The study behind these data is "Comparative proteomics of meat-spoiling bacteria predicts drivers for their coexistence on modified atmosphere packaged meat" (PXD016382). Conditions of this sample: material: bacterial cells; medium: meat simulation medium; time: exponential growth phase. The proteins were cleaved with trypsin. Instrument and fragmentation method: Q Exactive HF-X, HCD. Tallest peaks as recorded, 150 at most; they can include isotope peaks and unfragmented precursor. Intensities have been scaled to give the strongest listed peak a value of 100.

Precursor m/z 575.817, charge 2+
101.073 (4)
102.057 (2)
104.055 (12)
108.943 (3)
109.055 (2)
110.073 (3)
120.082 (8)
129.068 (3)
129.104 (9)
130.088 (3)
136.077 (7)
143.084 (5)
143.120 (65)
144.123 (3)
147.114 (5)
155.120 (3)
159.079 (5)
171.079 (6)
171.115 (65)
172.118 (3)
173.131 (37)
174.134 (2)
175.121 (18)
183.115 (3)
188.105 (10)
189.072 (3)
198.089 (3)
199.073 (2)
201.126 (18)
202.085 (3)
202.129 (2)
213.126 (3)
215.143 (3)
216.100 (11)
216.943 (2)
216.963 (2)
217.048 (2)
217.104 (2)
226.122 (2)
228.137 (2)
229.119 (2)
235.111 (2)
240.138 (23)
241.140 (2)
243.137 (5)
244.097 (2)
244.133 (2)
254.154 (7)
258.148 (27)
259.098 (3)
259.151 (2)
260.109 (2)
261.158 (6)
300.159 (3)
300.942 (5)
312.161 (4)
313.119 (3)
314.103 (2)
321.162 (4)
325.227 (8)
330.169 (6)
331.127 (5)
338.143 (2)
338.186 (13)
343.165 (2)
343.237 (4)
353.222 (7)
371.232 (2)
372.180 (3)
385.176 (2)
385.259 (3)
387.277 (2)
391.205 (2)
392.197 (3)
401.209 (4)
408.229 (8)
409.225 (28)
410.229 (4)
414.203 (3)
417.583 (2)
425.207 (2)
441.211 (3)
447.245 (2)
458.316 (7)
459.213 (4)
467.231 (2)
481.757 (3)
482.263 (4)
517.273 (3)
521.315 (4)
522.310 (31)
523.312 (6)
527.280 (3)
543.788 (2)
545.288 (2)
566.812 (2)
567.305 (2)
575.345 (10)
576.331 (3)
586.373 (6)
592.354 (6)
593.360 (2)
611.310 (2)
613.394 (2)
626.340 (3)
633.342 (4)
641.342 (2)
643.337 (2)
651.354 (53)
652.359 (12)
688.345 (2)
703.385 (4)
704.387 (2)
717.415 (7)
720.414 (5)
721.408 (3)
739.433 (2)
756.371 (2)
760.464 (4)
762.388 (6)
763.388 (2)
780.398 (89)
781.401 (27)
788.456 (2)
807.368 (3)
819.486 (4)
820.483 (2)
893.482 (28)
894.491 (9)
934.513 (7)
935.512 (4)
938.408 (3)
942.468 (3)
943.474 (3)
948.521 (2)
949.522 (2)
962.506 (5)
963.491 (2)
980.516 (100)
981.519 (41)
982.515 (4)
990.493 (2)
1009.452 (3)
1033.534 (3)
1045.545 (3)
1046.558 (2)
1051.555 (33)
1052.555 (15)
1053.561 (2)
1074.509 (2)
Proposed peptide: VASLEEIAYR, high
Mods: none; Formula: C51H83N13O17; Calculated mass: 1149.6030 Da; Intensity explained: 72%; Backbone bonds with an ion: 9 of 9; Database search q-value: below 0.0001; Precursor neutral mass: 1149.619 Da; Stretches of unproven order: none
Peaks accounted for: 102.057 imm E; 136.077 imm Y; 143.120 a2; 144.123 a2 iso1; 159.079 int AS; 171.115 b2; 172.118 b2 iso1; 173.131 int SL-CO; 174.134 int SL-CO iso1; 175.121 y1; 183.115 int SL-H2O; 201.126 int SL; 202.129 int SL iso1; 215.143 int LE-CO; 235.111 int AY; 240.138 b3-H2O; 241.140 b3-H2O iso1; 243.137 int LE; 258.148 b3; 259.098 int EE; 259.151 b3 iso1; 321.162 y2-NH3; 338.186 y2; 343.237 a4; 353.222 b4-H2O; 371.232 b4; 372.180 int LEE; 392.197 y3-NH3; 401.209 int ASLE; 409.225 y3; 410.229 y3 iso1; 447.245 y7++; 459.213 int SLEE; 481.757 y8-H2O++; 482.263 b5-H2O; 517.273 y9-H2O++; 522.310 y4; 523.312 y4 iso1; 566.812 prec-H2O++; 567.305 prec-NH3++; 611.310 b6-H2O; 633.342 y5-H2O; 651.354 y5; 652.359 y5 iso1; 762.388 y6-H2O; 763.388 y6-H2O iso1; 780.398 y6; 781.401 y6 iso1; 893.482 y7; 894.491 y7 iso1; 962.506 y8-H2O; 963.491 y8-NH3; 980.516 y8; 981.519 y8 iso1; 982.515 y8 iso2; 1033.534 y9-H2O; 1051.555 y9; 1052.555 y9 iso1; 1053.561 y9 iso2
Further peaks fit a co-eluting peptide: IDTHPENMAMQAVIR (3+), giving 229.119 b2; 330.169 b3; 387.277 y3; 458.316 y4; 467.231 b4; 586.373 y5; 717.415 y6; 788.456 y7; 807.368 b7; 938.408 b8; 1009.452 b9